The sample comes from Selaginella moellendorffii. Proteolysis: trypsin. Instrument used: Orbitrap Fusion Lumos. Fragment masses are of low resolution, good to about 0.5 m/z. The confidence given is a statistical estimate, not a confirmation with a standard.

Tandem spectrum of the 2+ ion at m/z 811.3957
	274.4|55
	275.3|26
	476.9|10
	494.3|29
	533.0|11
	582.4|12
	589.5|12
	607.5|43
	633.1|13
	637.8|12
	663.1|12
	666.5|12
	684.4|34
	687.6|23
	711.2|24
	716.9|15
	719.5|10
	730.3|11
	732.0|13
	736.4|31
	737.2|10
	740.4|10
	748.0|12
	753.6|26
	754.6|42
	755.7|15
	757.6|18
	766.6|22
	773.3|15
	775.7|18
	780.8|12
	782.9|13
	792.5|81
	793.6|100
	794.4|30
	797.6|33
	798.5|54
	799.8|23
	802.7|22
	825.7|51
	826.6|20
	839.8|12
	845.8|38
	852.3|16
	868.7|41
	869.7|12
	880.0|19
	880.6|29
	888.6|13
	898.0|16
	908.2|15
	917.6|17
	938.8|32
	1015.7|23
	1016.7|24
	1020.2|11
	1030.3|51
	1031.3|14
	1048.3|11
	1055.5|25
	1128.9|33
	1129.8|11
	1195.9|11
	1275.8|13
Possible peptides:
* (-17.03)-QSVEADAIAFLFDGR (almost certain)
Modifications: cyclisation to pyroglutamate on the N-terminus; Intensity explained: 33%; Bond coverage: 8 of 14; Protein's organism: Selaginella moellendorffii
Matched peaks:
825.7: y7
607.5: y5
754.6: y6
868.7: b9
684.4: b7
797.6: b8
1128.9: b11
938.8: y8
494.3: y4
1015.7: b10
802.7: precursor-18(2+)
826.6: y7 13C
755.7: y6 13C
1275.8: b12
869.7: b9 13C
666.5: b7-18
663.1: y12(2+)
589.5: y5-18 or y11-18(2+)
1129.8: b11 13C
1195.9: y11